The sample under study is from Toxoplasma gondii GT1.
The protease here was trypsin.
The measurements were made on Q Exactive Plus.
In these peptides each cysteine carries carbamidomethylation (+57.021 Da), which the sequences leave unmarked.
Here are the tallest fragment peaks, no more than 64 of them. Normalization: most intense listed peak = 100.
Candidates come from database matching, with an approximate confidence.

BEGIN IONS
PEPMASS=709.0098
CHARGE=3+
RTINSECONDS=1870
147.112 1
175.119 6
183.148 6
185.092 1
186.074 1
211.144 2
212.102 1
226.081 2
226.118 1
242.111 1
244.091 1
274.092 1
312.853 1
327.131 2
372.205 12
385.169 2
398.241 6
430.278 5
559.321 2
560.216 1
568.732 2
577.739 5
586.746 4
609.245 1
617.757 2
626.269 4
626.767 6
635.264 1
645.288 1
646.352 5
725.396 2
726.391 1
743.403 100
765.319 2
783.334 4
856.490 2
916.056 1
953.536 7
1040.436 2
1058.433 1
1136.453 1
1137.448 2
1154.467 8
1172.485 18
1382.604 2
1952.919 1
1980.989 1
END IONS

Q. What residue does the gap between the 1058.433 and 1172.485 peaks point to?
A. The spacing of 114.052 matches asparagine (N), whose residue mass is 114.043.

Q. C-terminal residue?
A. Arginine, symbol R.

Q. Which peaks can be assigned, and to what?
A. 743.403 -> y7, 1172.485 -> b11, 372.205 -> y7²⁺, 1154.467 -> b11-H2O, 953.536 -> y9, 183.148 -> internal PL-CO, 175.119 -> y1, 626.767 -> b12-NH3²⁺, 430.278 -> y4, 577.739 -> b11-H2O²⁺, 646.352 -> y6, 586.746 -> b11²⁺, 626.269 -> b12-H2O²⁺, 783.334 -> b7, 725.396 -> y7-H2O, 1040.436 -> b10-H2O, 226.081 -> b2-H2O, 211.144 -> internal PL, 559.321 -> y5, 327.131 -> b3-H2O, 856.490 -> y8, 765.319 -> b7-H2O, 385.169 -> internal PSEA, 1382.604 -> b13, 635.264 -> b12²⁺, 1058.433 -> b10, 726.391 -> y7-NH3, 185.092 -> internal PS, 212.102 -> internal NP, 244.091 -> b2

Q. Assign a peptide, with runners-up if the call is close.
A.
1) ENTETHASTSNPLPSEALAR, near certain

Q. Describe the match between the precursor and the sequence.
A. By calculation the m/z is 709.0101, which means an error of -0.4 ppm.